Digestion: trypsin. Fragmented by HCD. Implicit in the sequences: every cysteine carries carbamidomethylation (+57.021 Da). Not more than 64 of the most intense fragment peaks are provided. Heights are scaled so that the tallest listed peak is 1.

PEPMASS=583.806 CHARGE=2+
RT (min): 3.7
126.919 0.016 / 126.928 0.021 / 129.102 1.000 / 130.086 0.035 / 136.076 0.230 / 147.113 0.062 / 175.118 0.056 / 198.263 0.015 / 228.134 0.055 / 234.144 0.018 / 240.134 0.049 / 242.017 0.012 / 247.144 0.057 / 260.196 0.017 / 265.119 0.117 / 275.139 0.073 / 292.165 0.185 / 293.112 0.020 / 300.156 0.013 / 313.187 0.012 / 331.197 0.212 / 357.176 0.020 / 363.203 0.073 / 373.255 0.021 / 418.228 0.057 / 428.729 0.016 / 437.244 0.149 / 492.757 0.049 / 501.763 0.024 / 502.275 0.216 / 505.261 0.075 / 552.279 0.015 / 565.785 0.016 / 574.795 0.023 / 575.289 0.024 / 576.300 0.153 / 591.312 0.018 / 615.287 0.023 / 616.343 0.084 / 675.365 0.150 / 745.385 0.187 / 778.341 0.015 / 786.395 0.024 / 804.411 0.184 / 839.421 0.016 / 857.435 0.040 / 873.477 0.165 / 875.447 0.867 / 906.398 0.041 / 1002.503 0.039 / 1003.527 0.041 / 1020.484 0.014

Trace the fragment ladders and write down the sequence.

The precursor at m/z 583.806 with charge 2+ has a neutral mass of 1165.597 Da.

Here is the y series, read from the C-terminus and starting from water plus a proton (19.018):
y1 147.113: +128.095 = K
y2 234.144: +87.031 = S
y3 331.197: +97.053 = P
y4 418.228: +87.031 = S
y5 505.261: +87.033 = S
y6 576.300: +71.039 = A
y7 675.365: +99.065 = V
y8 804.411: +129.046 = E
y9 875.447: +71.036 = A
Mass difference, last y ion to MH+: 291.16 = a gap, perhaps K + Y

b series read N-terminus first; origin at a proton (1.007):
b2 292.165: +291.158 = a gap, perhaps K + Y
b3 363.203: +71.038 = A
b5 591.312: +228.109 = a gap, perhaps D + L/I, or E + V, or M + P

Reading, N- to C-terminus: {291.158}AEVASSPSK (unresolved stretches are given as masses).

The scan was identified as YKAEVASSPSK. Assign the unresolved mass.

YK accounts for the 291.158 gap (calc. 291.158).
The whole peptide comes to 1165.598 Da, against 1165.597 measured.

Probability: 0.99
Assignments:
129.10 y1-H2O
130.09 y1-NH3
136.08 imm(Y)
147.11 y1
234.14 y2
275.14 b2-NH3
292.17 b2
300.16 internal AEV
313.19 y3-H2O
331.20 y3
363.20 b3
418.23 y4
502.28 y10++
505.26 y5
574.80 parent-H2O++
575.29 parent-NH3++
576.30 y6
591.31 b5
675.37 y7
786.40 y8-H2O
804.41 y8
857.44 y9-H2O
875.45 y9